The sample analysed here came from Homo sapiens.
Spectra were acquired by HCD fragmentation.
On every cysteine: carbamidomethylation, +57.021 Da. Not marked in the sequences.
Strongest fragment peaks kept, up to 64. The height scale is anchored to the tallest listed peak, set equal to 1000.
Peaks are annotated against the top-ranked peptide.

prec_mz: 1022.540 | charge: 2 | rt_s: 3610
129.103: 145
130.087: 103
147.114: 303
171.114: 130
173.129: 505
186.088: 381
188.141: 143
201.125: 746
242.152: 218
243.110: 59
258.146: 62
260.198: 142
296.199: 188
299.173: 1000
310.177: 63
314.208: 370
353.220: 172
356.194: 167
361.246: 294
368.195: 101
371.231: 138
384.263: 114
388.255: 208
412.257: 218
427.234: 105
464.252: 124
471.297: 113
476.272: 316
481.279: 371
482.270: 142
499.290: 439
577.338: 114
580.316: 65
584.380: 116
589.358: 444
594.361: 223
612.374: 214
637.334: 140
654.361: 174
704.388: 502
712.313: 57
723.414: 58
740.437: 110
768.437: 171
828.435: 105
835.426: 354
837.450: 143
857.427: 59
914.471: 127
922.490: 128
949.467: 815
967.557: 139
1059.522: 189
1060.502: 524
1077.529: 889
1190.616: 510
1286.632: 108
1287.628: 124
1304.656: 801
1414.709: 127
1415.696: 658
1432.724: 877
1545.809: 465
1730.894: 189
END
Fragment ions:
147.114 → y1 +K
260.198 → y2 +I
361.246 → y3 +T
476.272 → y4 +D
589.358 → y5 +L
704.388 → y6 +D
835.426 → y7 +M
949.467 → y8 +N
1077.529 → y9 +Q
1190.616 → y10 +L
1304.656 → y11 +N
1432.724 → y12 +Q
1545.809 → y13 +I
1730.894 → y15 +GQ
922.490 → y16^2+ +L
201.125 → b2 +SI
314.208 → b3 +L
371.231 → b4 +G
499.290 → b5 +Q
612.374 → b6 +I
740.437 → b7 +Q
967.557 → b9 +NL
129.103 → y1-H2O
130.087 → y1-NH3
1059.522 → y9-H2O
1060.502 → y9-NH3
1287.628 → y11-NH3
1414.709 → y12-H2O
1415.696 → y12-NH3
828.435 → y14-H2O^2+
857.427 → y15-NH3^2+
296.199 → b3-H2O
353.220 → b4-H2O
481.279 → b5-H2O
594.361 → b6-H2O
723.414 → b7-NH3
837.450 → b8-NH3
173.129 → a2
471.297 → a5
584.380 → a6
171.114 → int LG
186.088 → int GQ
242.152 → int QI
243.110 → int QN
299.173 → int LGQ
356.194 → int IQN
412.257 → int ILGQ
427.234 → int GQIQ
Rank 1: SILGQIQNLQNMDLDTIK - 0.90
PTMs: none | Molecular formula: C87H150N24O30S | Theoretical neutral mass: 2043.0670 Da | Protein: Complexin-4 (CPLX4, Q7Z7G2) | Position in protein: 122-139 | Species: Homo sapiens | Order not shown by the fragments: S1-I2